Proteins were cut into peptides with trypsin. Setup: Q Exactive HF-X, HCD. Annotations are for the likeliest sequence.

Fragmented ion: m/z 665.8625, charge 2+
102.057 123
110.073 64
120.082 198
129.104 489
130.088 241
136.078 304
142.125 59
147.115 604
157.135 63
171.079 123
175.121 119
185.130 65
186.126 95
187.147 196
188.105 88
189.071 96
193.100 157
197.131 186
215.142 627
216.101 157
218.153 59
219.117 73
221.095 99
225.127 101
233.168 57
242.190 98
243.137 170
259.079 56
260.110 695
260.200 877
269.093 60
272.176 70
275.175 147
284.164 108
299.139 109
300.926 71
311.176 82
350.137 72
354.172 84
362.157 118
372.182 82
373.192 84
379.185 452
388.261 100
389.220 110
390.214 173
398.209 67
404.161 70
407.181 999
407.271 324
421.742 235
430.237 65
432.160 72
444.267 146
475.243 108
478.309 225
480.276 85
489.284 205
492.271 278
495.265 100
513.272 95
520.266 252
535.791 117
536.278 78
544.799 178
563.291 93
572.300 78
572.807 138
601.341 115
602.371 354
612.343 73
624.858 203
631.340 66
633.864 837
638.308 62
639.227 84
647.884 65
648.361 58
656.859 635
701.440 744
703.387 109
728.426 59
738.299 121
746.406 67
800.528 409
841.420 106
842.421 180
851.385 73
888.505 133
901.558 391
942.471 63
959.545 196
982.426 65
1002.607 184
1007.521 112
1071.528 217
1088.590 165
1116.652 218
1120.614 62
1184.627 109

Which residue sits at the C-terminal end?
It is lysine (K).

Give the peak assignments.
- y1 +K, 147.115
- y2 +A, 218.153
- y3 +G, 275.175
- y4 +I, 388.261
- y6 +WE, 703.387
- y8 +GK, 888.505
- y9 +A, 959.545
- y9^2+, 480.276
- y10 +E, 1088.590
- y10^2+, 544.799
- y11^2+ +I, 601.341
- b2 +EI, 243.137
- b3 +E, 372.182
- y1-H2O, 129.104
- y1-NH3, 130.088
- y10-H2O^2+, 535.791
- b2-H2O, 225.127
- b3-H2O, 354.172
- b9-NH3^2+, 520.266
- a1, 102.057
- a2, 215.142
- precursor-H2O^2+, 656.859

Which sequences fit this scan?
* EIEAGKWEIGAK: 0.99